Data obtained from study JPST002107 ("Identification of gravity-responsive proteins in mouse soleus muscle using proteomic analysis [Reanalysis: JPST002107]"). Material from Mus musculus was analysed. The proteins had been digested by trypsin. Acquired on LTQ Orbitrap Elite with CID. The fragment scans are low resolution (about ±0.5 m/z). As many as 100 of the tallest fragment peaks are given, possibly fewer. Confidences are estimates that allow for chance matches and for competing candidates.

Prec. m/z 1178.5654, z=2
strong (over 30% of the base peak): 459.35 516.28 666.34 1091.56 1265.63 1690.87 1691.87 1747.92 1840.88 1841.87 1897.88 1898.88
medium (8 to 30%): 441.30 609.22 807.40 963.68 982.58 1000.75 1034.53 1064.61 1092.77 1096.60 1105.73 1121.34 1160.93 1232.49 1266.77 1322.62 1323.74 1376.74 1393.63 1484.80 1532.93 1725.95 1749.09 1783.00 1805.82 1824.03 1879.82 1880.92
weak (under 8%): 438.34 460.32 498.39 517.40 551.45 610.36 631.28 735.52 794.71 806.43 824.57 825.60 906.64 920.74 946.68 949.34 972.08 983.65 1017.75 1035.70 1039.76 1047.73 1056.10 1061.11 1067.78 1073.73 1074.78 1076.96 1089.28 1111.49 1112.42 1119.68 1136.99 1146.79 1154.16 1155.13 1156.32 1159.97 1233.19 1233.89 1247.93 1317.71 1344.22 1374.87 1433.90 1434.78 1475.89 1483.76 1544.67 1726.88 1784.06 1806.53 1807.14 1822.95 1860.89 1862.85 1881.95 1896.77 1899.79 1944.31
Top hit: DIKH(+57.02)DPSLQPWSASYDPGSAK
Estimated probability: 35%
Next best: DIK(+57.02)HDPSLQPWSASYDPGSAK, probability 30%; (+57.02)-DIKHDPSLQPWSASYDPGSAK, probability 5%; other, probability 30%
Positional isomers that this scan does not fully resolve.
Precursor neutral mass: 2355.116 Da
Assigned peaks, taking the likeliest candidate: 441.30 [y5-18], 459.35 [y5], 460.32 [y5 13C], 551.45 [b4], 666.34 [b5], 735.52 [a6], 806.43 [y8-18], 807.40 [y8-17], 963.68 [b8], 982.58 [y10], 983.65 [y10 13C], 1000.75 [y18^2], 1064.61 [y19^2], 1073.73 [b9-18], 1074.78 [b9-18 13C], 1091.56 [b9], 1096.60 [b20-18^2], 1105.73 [b20^2], 1121.34 [y20^2], 1265.63 [y12], 1266.77 [y12 13C], 1376.74 [y13-17], 1393.63 [y13], 1532.93 [b13], 1690.87 [y16], 1691.87 [y16 13C], 1783.00 [b15], 1784.06 [b15 13C], 1805.82 [y17], 1879.82 [b16-18], 1897.88 [b16], 1898.88 [b16 13C]